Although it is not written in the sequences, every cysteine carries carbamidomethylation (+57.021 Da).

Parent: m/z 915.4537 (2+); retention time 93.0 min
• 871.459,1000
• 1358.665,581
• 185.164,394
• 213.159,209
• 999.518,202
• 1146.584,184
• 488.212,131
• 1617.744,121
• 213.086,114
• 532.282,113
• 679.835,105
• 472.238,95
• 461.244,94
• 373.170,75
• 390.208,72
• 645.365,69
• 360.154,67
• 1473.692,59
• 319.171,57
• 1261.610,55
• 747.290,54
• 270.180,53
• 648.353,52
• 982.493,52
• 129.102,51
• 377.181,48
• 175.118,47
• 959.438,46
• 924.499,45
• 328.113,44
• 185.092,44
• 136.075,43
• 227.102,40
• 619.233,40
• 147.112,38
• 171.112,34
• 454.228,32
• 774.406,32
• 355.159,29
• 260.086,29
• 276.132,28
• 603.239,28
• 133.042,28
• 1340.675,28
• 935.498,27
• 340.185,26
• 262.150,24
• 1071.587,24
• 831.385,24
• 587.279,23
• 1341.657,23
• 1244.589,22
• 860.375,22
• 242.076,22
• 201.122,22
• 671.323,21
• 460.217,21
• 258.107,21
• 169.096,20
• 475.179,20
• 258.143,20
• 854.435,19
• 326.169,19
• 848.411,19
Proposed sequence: VIGSDPDFQPELAAAGSR
Certainty: confident
Modifications: none
Source protein: Thioredoxin-like 1 (TXNL1, A0A671V7N9)
Position in protein: 6-23
Measured neutral mass: 1828.893 Da
Residues whose order the peaks leave open: V1-I2
Peak assignments:
- int(IG), 171.112
- y1, 175.118
- int(DP-CO), 185.092
- a2, 185.164
- int(DP), 213.086
- b2, 213.159
- int(PE), 227.102
- int(GSD-H2O), 242.076
- int(IGS), 258.143
- int(GSD), 260.086
- y2, 262.150
- b3, 270.180
- int(FQ), 276.132
- y3, 319.171
- int(DPD), 328.113
- int(PEL), 340.185
- int(QPE), 355.159
- int(PDF), 360.154
- int(IGSD), 373.170
- y4, 390.208
- b5-H2O, 454.228
- y5, 461.244
- b5, 472.238
- int(DPDF), 475.179
- int(PDFQ), 488.212
- y6, 532.282
- y7, 645.365
- y13-NH3++, 671.323
- y13++, 679.835
- y8, 774.406
- b8, 831.385
- y9-NH3, 854.435
- y9, 871.459
- b9, 959.438
- y10-NH3, 982.493
- y10, 999.518
- y11, 1146.584
- y12-NH3, 1244.589
- y12, 1261.610
- y13, 1358.665
- y14, 1473.692
- y16, 1617.744

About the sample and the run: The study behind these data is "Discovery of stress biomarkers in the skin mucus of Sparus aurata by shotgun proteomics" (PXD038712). The origin of the sample is Sparus aurata. Protease: trypsin. The instrument used was Q Exactive.